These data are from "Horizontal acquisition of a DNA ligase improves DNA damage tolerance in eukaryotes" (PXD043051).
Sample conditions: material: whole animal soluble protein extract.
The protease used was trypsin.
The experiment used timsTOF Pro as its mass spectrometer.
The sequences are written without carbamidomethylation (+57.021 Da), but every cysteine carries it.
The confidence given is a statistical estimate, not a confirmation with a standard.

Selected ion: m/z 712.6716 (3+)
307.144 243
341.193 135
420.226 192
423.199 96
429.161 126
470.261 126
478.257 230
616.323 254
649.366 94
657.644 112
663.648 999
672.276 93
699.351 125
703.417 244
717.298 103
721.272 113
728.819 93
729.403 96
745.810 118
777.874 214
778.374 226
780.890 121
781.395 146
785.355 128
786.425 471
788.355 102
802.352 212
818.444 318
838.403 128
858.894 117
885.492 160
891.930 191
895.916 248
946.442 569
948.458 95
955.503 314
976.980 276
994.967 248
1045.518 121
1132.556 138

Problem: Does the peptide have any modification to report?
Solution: No, none to report.

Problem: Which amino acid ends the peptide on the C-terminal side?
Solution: Lysine, i.e. K.

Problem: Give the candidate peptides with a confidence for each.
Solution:
- FPTDDYEEALHDGIILCK (confidence 0.99)

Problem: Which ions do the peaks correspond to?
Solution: y2 (307.144) | y3 (420.226) | int(LHDG) (423.199) | int(PTDD) (429.161) | y8(2+) (478.257) | y17(3+) (663.648) | y6 (703.417) | b12(2+) (717.298) | int(PTDDYE) (721.272) | b13(2+) (745.810) | y13(2+) (780.890) | y13(2+)+i (781.395) | b14(2+) (802.352) | y7 (818.444) | y14(2+) (838.403) | b15(2+) (858.894) | y15(2+) (895.916) | y16(2+) (946.442) | y8 (955.503) | y17(2+) (994.967)
Further peaks fit a co-eluting peptide: AIGIDLGTTYSCVGIFQHGK [z=3] - y3 (341.193) | b5 (470.261) | y5 (616.323) | y6 (729.403) | y7 (786.425) | y8 (885.492) | y9 (1045.518) | y10 (1132.556)